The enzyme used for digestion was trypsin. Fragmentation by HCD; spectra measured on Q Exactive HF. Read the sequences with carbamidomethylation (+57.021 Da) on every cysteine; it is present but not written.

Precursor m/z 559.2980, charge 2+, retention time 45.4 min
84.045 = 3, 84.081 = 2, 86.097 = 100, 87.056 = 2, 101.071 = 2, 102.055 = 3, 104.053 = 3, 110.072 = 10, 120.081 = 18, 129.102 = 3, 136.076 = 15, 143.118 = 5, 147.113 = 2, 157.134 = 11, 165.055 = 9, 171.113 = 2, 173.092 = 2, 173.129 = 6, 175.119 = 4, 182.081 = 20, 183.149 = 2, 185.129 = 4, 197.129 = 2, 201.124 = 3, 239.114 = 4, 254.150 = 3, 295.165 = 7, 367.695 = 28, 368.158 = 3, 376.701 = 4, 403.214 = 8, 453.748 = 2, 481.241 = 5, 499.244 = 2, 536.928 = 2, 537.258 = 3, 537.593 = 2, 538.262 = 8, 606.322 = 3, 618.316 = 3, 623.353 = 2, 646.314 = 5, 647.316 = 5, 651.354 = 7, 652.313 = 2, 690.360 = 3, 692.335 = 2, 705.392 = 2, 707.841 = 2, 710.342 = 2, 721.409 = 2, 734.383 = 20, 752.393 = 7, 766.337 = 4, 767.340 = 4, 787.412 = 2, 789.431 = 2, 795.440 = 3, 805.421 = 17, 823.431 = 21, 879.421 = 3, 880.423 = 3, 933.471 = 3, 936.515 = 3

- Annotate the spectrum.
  {"86.097": "Imm-L/I", "367.695": "b7-H2O++", "823.431": "b8", "182.081": "y1", "734.383": "b7-H2O", "805.421": "b8-H2O", "136.076": "Imm-Y", "157.134": "internal-AI-CO", "110.072": "Imm-H", "538.262": "b5", "403.214": "b8-H2O++", "752.393": "b7", "295.165": "y2", "481.241": "b4", "143.118": "internal-IG-CO", "185.129": "internal-AI", "376.701": "b7++", "239.114": "b2", "795.440": "a8", "368.158": "b3", "84.045": "Imm-E-H2O", "102.055": "Imm-E", "936.515": "b9", "171.113": "internal-IG", "173.092": "internal-TA"}

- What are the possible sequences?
  HTEIGLTAIY (prob. 0.99)

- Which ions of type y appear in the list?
  y1 and y2.